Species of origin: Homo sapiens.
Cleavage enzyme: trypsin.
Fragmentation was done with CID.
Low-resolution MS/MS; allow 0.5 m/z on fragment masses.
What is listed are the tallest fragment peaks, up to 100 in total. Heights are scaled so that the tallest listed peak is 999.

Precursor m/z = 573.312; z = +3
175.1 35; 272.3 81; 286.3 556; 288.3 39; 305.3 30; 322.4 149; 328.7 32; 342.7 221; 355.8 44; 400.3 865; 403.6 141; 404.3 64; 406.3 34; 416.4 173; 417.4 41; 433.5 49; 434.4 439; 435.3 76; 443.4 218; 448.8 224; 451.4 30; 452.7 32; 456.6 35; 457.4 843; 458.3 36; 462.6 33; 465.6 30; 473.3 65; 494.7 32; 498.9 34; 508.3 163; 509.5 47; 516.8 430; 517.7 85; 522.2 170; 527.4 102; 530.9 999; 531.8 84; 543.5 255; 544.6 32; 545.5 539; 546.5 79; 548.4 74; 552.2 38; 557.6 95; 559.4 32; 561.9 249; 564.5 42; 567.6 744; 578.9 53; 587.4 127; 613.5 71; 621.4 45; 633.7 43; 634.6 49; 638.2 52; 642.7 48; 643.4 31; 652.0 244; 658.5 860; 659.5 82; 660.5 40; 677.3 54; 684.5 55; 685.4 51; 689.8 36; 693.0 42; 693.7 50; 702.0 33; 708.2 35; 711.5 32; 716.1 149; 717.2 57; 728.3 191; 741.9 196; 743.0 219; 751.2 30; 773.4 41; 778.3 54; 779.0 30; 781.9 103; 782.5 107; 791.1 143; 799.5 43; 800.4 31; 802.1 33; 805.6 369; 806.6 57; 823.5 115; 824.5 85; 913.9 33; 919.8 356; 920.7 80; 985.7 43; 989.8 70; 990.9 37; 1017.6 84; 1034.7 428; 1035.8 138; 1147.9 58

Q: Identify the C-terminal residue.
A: R = arginine.

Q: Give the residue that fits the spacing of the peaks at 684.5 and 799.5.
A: Observed difference: 115.0. Matching residue: aspartate (D). Residue mass: 115.0.

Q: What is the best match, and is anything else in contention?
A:
- [+304.2071]-EHIDNFLEQLR (confidence 0.99)

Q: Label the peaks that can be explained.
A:
| m/z | ion |
|---|---|
| 288.3 | y2 |
| 416.4 | y3 |
| 545.5 | y4 |
| 658.5 | y5 |
| 805.6 | y6 |
| 403.6 | y6^2+ |
| 919.8 | y7 |
| 1034.7 | y8 |
| 1147.9 | y9 |
| 434.4 | b1 |
| 286.3 | b2^2+ |
| 684.5 | b3 |
| 799.5 | b4 |
| 400.3 | b4^2+ |
| 457.4 | b5^2+ |
| 530.9 | b6^2+ |
| 587.4 | b7^2+ |
| 652.0 | b8^2+ |
| 716.1 | b9^2+ |
| 527.4 | y4-H2O |
| 543.5 | a2 |
| 567.6 | p-H2O^3+ |
| 417.4 | y3 isotope |
| 435.3 | b1 isotope |
| 546.5 | y4 isotope |
| 659.5 | y5 isotope |
| 806.6 | y6 isotope |
| 920.7 | y7 isotope |
| 1035.8 | y8 isotope |

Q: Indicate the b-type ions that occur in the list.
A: b1, b2, b3, b4, b5, b6, b7, b8 and b9.

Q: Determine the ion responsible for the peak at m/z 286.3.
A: The peak at m/z 286.3 comes from b2^2+, that is, the first 2 residues (EH), charge 2+.

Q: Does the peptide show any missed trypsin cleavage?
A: Missed cleavages: none.

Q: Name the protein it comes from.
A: Mis18-binding protein 1 (MIS18BP1, Q6P0N0), residues 469 to 479.